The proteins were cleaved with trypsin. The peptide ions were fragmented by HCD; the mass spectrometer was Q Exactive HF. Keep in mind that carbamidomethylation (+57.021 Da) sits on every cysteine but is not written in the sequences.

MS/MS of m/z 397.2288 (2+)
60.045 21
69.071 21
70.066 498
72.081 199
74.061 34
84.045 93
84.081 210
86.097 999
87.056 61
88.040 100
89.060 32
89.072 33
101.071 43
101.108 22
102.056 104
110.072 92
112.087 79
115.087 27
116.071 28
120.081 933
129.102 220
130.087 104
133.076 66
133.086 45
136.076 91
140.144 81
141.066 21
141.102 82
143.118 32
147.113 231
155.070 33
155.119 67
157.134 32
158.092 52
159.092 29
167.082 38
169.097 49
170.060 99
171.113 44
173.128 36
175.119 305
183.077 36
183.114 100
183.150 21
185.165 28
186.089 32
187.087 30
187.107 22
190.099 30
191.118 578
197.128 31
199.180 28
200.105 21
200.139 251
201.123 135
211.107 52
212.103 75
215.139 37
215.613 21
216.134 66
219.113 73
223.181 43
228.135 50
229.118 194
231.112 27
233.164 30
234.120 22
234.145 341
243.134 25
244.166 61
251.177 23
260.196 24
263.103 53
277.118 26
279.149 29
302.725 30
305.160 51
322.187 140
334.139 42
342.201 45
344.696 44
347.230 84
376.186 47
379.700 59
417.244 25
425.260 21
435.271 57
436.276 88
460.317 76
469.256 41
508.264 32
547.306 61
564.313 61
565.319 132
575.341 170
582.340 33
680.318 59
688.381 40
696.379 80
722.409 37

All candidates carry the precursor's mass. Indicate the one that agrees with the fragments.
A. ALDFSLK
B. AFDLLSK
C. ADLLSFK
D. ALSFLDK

The answer is B. b and y ions with a match: 5 for A, 8 for B, 2 for C and 3 for D.

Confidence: 99%
Fragment annotation: 60.045 S immonium, 84.081 K-NH3 immonium, 86.097 L/I immonium, 88.040 D immonium, 101.108 K immonium, 120.081 F immonium, 129.102 y(1)-H2O, 130.087 y(1)-NH3, 147.113 y(1), 191.118 a(2), 216.134 y(2)-H2O, 219.113 b(2), 234.145 y(2), 334.139 b(3), 342.201 int. DLL, 347.230 y(3), 376.186 int. FDL, 460.317 y(4), 575.341 y(5), 722.409 y(6)